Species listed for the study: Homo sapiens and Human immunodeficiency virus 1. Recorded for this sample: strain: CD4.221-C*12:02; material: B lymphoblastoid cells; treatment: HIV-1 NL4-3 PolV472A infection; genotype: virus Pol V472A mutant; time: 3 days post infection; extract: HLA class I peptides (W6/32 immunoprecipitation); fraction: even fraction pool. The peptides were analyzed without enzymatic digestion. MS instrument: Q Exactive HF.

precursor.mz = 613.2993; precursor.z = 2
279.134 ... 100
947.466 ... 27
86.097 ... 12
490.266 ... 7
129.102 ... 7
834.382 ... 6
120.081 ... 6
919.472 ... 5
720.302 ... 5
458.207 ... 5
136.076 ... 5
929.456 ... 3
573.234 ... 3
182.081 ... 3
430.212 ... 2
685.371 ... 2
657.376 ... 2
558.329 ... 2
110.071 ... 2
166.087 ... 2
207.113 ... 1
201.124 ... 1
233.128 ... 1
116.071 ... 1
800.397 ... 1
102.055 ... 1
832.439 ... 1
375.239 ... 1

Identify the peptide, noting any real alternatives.
KVFDPSCGLPY
Confidence in the match: 99%

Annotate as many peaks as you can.
182.081,y1
279.134,y2
375.239,b3
490.266,b4
834.382,b8
947.466,b9
929.456,b9-H2O
919.472,a9
458.207,internal PSCGL
86.097,L/I immonium
120.081,F immonium
136.076,Y immonium

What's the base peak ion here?
m/z 279.134 = y2; the last 2 residues (PY), charge 1+.

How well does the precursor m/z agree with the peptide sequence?
The deviation from the calculated m/z of 613.2997 is -0.7 ppm.